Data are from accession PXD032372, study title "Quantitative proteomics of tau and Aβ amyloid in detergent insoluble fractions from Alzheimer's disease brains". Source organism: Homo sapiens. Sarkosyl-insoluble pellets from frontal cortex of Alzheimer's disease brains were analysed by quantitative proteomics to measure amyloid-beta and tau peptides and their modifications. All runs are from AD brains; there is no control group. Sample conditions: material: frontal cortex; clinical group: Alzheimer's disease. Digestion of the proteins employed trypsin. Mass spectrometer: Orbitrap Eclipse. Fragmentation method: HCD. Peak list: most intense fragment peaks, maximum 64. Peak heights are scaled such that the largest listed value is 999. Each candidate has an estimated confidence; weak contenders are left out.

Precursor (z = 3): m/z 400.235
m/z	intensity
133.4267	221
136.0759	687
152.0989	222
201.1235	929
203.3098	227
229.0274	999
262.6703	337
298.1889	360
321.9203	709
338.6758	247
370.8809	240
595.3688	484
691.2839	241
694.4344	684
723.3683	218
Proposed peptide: DLYIVAHVIR, 90%
Molecular formula: C56H91N15O14; Explained intensity: 51%; Protein match: Dedicator of cytokinesis protein 3 (DOCK3, Q8IZD9); Species: Homo sapiens; Measured neutral mass: 1197.683 Da
Fragment ions:
133.4267	221	?
136.0759	687	immonium Y
152.0989	222	?
201.1235	929	a2
203.3098	227	?
229.0274	999	?
262.6703	337	y4++
298.1889	360	y5++
321.9203	709	?
338.6758	247	?
370.8809	240	?
595.3688	484	y5
691.2839	241	?
694.4344	684	y6
723.3683	218	?